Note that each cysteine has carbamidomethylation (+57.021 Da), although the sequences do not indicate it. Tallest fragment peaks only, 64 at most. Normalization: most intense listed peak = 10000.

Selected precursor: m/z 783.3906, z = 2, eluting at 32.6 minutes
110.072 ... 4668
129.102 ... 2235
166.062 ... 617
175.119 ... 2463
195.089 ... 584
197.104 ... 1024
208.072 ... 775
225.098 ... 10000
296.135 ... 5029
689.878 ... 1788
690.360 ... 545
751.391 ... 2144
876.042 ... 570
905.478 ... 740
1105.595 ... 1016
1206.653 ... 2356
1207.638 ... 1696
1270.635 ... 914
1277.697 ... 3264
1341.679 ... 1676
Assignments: y1 +R (175.12); y10 (1270.64); y11 +A (1341.68); b2 +SH (225.10); b3 +A (296.14); y7-CH4SO (905.48); y9-CH4SO (1105.60); y10-CH4SO (1206.65); a2 (197.10); precursor-CH4SO(2+) (751.39); H immonium (110.07)
Potential peptides: {"SHATSLM[Oxidation]EYINKR": "fairly high"}
Mods: oxidation on M7; Chemical formula: C66H108N20O22S; Precursor error: -0.1 ppm; Bond coverage: 3 of 12; Source protein: Ferritin (DPMN_167929, A0A9D4IZ26); Location: 74-86; Observed mass: 1564.767 Da; Order not shown by the fragments: S1-H2, T4-K12

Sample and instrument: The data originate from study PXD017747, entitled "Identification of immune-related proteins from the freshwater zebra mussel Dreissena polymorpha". The sample was obtained from Dreissena polymorpha. The study looks for immune proteins of the zebra mussel Dreissena polymorpha by exposing pooled hemolymph ex vivo for 4 h to the protozoan Cryptosporidium parvum or to RNA poly I:C (a virus mimic), against unexposed controls. Hemocytes and plasma were analysed separately by label-free shotgun proteomics, with five replicates per condition and compartment. Proteins were proteolysed with trypsin. Acquisition was done on Q Exactive HF.